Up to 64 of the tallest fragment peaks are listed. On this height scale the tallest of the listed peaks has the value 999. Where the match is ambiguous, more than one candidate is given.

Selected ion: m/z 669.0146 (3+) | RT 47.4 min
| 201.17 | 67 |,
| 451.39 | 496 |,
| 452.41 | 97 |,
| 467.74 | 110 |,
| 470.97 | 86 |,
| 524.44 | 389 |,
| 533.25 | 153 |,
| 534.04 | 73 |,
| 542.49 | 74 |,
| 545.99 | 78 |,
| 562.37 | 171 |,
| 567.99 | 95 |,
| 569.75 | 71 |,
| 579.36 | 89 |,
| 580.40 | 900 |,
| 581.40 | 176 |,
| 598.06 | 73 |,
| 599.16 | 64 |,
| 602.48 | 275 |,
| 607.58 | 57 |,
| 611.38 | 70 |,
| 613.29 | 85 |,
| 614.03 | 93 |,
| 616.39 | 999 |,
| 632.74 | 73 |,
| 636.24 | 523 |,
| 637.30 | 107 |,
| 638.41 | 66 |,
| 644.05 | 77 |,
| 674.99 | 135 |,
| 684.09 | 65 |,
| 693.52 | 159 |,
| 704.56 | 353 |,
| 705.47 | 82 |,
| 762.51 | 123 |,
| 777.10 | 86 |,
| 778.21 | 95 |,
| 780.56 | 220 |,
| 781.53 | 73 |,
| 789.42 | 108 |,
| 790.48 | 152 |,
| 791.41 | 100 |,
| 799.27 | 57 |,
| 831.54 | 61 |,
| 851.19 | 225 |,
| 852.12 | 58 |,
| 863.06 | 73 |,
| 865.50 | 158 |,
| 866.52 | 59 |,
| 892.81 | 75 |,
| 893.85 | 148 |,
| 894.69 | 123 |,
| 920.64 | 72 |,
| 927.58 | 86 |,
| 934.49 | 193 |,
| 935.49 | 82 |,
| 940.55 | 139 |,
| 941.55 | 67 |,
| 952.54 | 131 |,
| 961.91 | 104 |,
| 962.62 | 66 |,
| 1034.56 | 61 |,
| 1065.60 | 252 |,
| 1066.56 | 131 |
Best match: [iTRAQ8plex]-SENTESIC[Carbamidomethyl]SLEK[iTRAQ8plex] (confidence 99%)
Molecular formula: C69[13C]14H141N21[15N]2O31S
Explained intensity: 48%
Backbone bonds with an ion: 7 of 11
From protein: UPF3B, regulator of nonsense mediated mRNA decay (Upf3b, A0A0U1RRP3)
Precursor neutral mass: 2004.022 Da
Explained peaks: y1 451.39; y1 isotope 452.41; b6-H2O 2+ 467.74; y5 2+ 470.97; b7-H2O 2+ 524.44; b7 2+ 533.25; y2 580.40; y2 isotope 581.40; b8 2+ 613.29; y3 693.52; b10-H2O 2+ 704.56; y4-H2O 762.51; b11 2+ 778.21; y4 780.56; y4 isotope 781.53; b5 865.50; b5 isotope 866.52; b6-H2O 934.49; b6-H2O isotope 935.49; y5 940.55; y5 isotope 941.55; b6 952.54; b7 1065.60; b7 isotope 1066.56

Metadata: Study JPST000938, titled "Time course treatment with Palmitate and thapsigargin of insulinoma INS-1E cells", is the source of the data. The sample was obtained from Rattus rattus. Sample conditions: material: INS-1E insulinoma cells; strain: INS-1E. Digestion: trypsin. Spectra were recorded on LTQ Orbitrap Velos using CID fragmentation. Low-resolution MS/MS; allow 0.5 m/z on fragment masses.